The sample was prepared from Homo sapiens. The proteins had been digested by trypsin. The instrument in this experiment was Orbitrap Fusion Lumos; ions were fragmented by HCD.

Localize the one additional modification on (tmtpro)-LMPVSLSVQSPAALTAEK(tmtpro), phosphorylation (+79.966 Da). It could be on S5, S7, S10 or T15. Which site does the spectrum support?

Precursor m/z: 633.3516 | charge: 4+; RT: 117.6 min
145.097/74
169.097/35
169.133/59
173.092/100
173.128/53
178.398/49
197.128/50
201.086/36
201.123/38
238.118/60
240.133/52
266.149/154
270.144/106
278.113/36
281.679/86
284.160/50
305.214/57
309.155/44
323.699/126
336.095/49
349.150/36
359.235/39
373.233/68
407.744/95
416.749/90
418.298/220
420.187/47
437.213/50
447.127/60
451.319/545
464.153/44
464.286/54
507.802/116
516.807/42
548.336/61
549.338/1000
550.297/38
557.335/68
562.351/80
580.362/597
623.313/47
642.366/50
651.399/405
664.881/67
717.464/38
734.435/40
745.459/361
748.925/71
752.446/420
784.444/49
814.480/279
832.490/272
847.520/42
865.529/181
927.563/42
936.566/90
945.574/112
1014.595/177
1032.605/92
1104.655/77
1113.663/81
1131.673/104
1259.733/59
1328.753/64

A modification at S10 accounts for b7 at 1032.605, b8 at 1131.673 and b9 at 1259.733, whereas one at S7 does not. The ion evidence from b5 at 832.490, b6 at 945.574 and b8 at 1131.673 matches a modified S10 and not a modification on S5. Modification at S10 explains y4 at 752.446, y5 at 865.529 and y6 at 936.566; modification at T15 does not. Localized to S10: (tmtpro)-LMPVSLSVQS(ph)PAALTAEK(tmtpro).

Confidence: 99%
Peak labels: [(145.097, "int TA-CO"), (169.097, "int PA"), (169.133, "int PV-CO"), (173.092, "int TA"), (173.128, "int SL-CO"), (197.128, "int PV"), (201.086, "int AE"), (201.123, "int SL"), (240.133, "int PAA"), (266.149, "int PVS-H2O"), (281.679, "y2-H2O²⁺"), (284.160, "int PVS"), (305.214, "tag ion"), (336.095, "int S(ph)PA"), (418.298, "b1"), (451.319, "y1"), (464.153, "int QS(ph)PA"), (549.338, "b2"), (562.351, "y2-H2O"), (580.362, "y2"), (651.399, "y3"), (717.464, "a4"), (734.435, "y4-H2O"), (745.459, "b4"), (752.446, "y4"), (814.480, "b5-H2O"), (832.490, "b5"), (847.520, "y5-H2O"), (865.529, "y5"), (927.563, "b6-H2O"), (936.566, "y6"), (945.574, "b6"), (1014.595, "b7-H2O"), (1032.605, "b7"), (1104.655, "y8"), (1113.663, "b8-H2O"), (1131.673, "b8"), (1259.733, "b9"), (1328.753, "b10-H3PO4")]